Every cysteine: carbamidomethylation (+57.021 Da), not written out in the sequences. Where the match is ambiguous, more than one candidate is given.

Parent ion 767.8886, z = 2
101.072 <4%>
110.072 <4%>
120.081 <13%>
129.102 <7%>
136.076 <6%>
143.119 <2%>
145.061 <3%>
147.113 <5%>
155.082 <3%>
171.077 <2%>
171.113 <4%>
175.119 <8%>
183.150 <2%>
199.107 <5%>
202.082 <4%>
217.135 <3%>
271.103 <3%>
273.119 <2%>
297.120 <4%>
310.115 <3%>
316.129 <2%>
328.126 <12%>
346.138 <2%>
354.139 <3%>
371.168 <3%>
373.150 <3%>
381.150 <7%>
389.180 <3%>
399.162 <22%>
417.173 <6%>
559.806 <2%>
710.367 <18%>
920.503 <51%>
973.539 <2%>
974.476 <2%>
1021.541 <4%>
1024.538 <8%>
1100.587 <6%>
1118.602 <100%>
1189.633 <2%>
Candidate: SGSGGAPTPIGMYALR
Assignment confidence: 0.90
Molecular formula: C66H107N19O21S
Share of listed intensity explained: 76%
Bonds covered: 6 of 15
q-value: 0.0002
Source protein: Proteasome activator protein PA26 (Tb10.70.3660, Q38BM8)
Position in protein: 131-146
Peak assignments: 175.12 y1, 710.37 y6, 920.50 y8, 1118.60 y10, 559.81 y10^2, 1189.63 y11, 145.06 b2, 346.14 b5, 417.17 b6, 1100.59 y10-18, 271.10 b4-18, 328.13 b5-18, 399.16 b6-18, 389.18 a6, 143.12 int(IG-28), 171.11 int(IG), 199.11 int(PT), 202.08 int(GSG), 273.12 int(SGGA), 136.08 Imm-Y

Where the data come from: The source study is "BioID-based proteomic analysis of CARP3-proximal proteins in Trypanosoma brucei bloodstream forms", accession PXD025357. Organism: Trypanosoma brucei. Recorded for this sample: material: cells; time: bloodstream form. Enzymatic digestion was performed using trypsin. Which instrument? Q Exactive. Fragment peaks have been charge-reduced to 1+ wherever their charge could be determined.